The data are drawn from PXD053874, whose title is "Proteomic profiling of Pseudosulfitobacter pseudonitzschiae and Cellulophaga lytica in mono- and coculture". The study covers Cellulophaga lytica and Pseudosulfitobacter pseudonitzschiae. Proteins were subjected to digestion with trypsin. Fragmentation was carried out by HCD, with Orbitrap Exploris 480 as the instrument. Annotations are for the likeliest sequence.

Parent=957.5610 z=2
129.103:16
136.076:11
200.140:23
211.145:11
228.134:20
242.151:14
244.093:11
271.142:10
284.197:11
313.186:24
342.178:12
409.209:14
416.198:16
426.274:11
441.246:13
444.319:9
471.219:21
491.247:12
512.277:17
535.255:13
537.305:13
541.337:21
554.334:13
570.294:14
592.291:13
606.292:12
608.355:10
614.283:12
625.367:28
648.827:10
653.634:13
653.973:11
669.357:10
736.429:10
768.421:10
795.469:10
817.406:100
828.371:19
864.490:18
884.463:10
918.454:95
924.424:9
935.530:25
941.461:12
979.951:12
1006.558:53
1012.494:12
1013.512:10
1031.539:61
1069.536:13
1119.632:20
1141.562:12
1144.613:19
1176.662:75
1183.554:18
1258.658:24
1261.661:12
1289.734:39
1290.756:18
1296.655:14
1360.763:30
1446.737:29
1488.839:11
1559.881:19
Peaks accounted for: 129.103 y1-H2O, 136.076 imm. Y, 242.151 int. GIA, 271.142 int. AAQ, 284.197 b3, 313.186 int. QAL, 342.178 int. AAQA, 426.274 b5, 444.319 y4, 537.305 b6-NH3, 554.334 b6, 625.367 b7, 736.429 y6, 795.469 b9, 864.490 y8, 935.530 y9, 1006.558 y10, 1119.632 y11, 1176.662 y12, 1289.734 y13, 1360.763 y14, 1488.839 y15, 1559.881 y16
Candidate: IGIAAQALGIAAGAYELALK
Certainty: 99%
Modified residues: none
Explained intensity: 38%
From protein: Cyclohex-1-ene-1-carbonyl-CoA dehydrogenase (Celly_2036, F0RDU7)
Protein's organism: Cellulophaga lytica
Measured neutral mass: 1913.107 Da
Order not fixed by the main ion series: I1-I3, G13-A14, Y15-E16, L17-K20